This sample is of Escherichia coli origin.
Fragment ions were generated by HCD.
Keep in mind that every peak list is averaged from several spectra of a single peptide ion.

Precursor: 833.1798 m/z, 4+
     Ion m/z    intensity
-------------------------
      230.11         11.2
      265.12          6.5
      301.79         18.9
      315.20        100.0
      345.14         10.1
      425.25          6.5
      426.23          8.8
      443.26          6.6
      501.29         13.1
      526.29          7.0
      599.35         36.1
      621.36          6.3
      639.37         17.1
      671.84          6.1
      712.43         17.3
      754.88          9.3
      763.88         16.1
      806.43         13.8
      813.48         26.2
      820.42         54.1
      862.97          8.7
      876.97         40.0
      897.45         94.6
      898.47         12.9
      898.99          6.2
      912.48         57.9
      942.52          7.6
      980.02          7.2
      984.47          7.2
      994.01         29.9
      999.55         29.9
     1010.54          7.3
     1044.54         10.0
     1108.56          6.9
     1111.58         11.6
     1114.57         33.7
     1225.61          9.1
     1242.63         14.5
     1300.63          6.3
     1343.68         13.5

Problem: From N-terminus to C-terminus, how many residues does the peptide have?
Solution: Peptide length = 31 residues.

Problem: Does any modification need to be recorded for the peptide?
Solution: No, there is none to report.

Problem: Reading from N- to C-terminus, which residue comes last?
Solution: It is lysine (K).

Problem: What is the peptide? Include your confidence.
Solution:
1) RVLENAEGDRTTPSIIAYTQDGETLVGQPAK (prob. 99%)

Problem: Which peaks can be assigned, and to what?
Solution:
  230.11 internal TQ
  265.12 internal YT
  315.20 y3
  345.14 internal TQD
  425.25 y4-18
  426.23 y4-17
  443.26 internal ETLV
  599.35 y6
  671.84 b12(2+)
  712.43 y7
  754.88 b14-18(2+)
  763.88 b14(2+)
  813.48 y8
  820.42 b15(2+)
  876.97 b16(2+)
  912.48 b17(2+)
  942.52 y9
  984.47 b9
  994.01 b18(2+)
  999.55 y10
  1044.54 b19(2+)
  1108.56 b20(2+)
  1114.57 y11
  1225.61 y12-17
  1242.63 y12
  1300.63 b24-18(2+)
  1343.68 y13

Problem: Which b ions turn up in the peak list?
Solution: b9, b12, b14, b15, b16, b17, b18, b19 and b20.

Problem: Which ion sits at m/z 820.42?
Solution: That peak, m/z 820.42, is b15(2+): the first 15 residues (RVLENAEGDRTTPSI), charge 2+.

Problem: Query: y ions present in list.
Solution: y3, y6, y7, y8, y9, y10, y11, y12 and y13.

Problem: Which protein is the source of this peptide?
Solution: Chaperone protein DnaK (dnaK, P0A6Y8), residues 25 to 55.